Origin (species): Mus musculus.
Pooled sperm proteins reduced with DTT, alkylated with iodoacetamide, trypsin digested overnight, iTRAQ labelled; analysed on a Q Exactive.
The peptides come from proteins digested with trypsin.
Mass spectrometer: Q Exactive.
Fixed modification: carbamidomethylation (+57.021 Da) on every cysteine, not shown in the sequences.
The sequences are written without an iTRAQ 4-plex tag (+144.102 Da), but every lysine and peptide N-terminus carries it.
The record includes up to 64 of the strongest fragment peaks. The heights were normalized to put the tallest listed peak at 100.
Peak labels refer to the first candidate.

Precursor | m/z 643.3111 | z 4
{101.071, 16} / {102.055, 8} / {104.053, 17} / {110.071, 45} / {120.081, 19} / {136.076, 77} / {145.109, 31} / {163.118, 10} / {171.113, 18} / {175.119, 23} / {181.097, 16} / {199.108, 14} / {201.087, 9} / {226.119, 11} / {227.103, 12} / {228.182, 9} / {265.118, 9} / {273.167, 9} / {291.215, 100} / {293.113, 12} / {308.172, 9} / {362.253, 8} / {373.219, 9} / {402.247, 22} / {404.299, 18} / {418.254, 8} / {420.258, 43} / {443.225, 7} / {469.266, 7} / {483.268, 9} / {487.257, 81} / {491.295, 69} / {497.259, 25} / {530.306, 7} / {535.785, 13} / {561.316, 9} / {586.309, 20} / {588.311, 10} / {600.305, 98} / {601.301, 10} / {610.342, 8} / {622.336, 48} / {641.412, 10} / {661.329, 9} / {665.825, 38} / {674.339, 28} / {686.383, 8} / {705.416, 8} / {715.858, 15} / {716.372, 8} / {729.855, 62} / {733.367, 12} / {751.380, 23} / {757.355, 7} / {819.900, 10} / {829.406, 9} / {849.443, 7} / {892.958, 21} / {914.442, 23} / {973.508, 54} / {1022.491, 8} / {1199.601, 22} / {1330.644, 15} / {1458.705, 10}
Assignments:
291.215  y1
420.258  y2
491.295  y3
622.336  y4
751.380  y5
914.442  y6
373.219  b2
973.508  b7
487.257  b7^2
535.785  b8^2
1199.601  b9
600.305  b9^2
1330.644  b10
665.825  b10^2
1458.705  b11
729.855  b11^2
402.247  y2-18
733.367  y5-18
819.900  b13-18^2
171.113  internal PT-28
181.097  internal PT-18
199.108  internal PT
201.087  internal AE
226.119  internal QP
227.103  internal PE
265.118  internal TY
293.113  internal YE
101.071  imm. Q
102.055  imm. E
104.053  imm. M
136.076  imm. Y
145.109  whole tag
Candidates, best first: {"LDTLRDDPEMQPTYEMAEK": "near certain, 99%"}
Mods: only the fixed ones
Chemical formula: C104[13C]6H176N26[15N]2O38S2
Monoisotopic mass: 2569.2284 Da
Cleavages seen: 12 of 18
Protein match: Radial spoke head protein 6 homolog A (Rsph6a, Q8CDR2)
Precursor neutral mass: 2569.215 Da
Residues whose order the peaks leave open: L1-D2, T3-D7, P12-T13